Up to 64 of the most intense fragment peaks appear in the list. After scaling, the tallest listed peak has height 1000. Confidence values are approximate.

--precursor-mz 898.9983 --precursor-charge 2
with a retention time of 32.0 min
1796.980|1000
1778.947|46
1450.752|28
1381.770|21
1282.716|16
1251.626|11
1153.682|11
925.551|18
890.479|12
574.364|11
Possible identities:
#1 TSNIVEDLHTIQVLSK (prob. 90%)
Modifications: none
Elemental formula: C78H133N21O27
Monoisotopic mass: 1795.9680 Da
Precursor mass error: +7.8 ppm
Backbone bonds with an ion: 5 of 15
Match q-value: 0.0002
Observed mass: 1795.982 Da
Stretches of unproven order: T1-I4, E6-L8, H9-I11, Q12-V13, L14-K16
Assigned peaks: parent (1796.980), b13 (1450.752), y12 (1381.770), y8 (925.551), y11 (1282.716), parent-NH3²⁺ (890.479), y5 (574.364)

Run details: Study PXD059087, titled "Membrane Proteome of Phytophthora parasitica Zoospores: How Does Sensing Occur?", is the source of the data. The sample analysed here came from Phytophthora nicotianae. Recorded for this sample: material: zoospore flagella membrane fraction; time: zoospore stage; medium: V8 liquid medium, then 2% water agar for 7 days, zoospores released in water; extract: membrane-enriched (Mem-PER), SDS-PAGE gel band in-gel tryptic digest. Proteins were proteolysed with trypsin. The data come from timsTOF Pro.